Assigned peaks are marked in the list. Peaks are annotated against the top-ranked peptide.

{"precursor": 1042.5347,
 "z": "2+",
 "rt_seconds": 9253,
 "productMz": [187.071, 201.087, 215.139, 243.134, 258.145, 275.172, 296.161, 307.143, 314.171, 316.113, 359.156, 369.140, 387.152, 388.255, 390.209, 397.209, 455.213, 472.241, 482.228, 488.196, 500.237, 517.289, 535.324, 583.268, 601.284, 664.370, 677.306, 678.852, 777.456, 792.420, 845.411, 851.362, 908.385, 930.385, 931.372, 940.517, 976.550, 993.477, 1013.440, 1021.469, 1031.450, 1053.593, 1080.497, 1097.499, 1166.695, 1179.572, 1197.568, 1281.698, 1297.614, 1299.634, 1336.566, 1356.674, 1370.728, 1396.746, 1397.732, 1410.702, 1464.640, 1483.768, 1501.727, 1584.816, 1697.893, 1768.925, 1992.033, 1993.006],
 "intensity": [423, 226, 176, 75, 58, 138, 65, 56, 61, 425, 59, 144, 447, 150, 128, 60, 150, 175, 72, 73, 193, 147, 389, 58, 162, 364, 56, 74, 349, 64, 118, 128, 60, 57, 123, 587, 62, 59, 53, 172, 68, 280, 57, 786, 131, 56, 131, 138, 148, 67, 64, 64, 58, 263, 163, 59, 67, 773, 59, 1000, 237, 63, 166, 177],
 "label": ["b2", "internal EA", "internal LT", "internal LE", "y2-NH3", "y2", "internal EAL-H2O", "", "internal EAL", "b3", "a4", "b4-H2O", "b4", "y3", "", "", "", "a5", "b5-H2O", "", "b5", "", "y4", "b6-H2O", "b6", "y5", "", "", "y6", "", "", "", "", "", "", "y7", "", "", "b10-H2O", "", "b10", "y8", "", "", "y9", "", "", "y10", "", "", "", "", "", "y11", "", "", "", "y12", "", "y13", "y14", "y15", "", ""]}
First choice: GEEALTSDDLLYLEFLQK (prob. 99%)
PTMs: none | Theoretical neutral mass: 2083.0361 Da | Bond coverage: 15 of 17 | Residues the ladder does not order: G1-E2, Q17-K18

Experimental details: The sample was sourced from Homo sapiens. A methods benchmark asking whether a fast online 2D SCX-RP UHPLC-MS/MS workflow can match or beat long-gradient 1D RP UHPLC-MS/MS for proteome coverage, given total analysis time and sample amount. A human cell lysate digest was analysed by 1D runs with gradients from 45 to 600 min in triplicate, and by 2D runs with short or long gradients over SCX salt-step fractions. Conditions of this sample: run type: fraction series; material: cell lysate tryptic digest; method: 2D SCX-RP UHPLC-MS/MS, long gradients; fraction: SCX 10 mM salt step. The spectra were recorded with HCD fragmentation.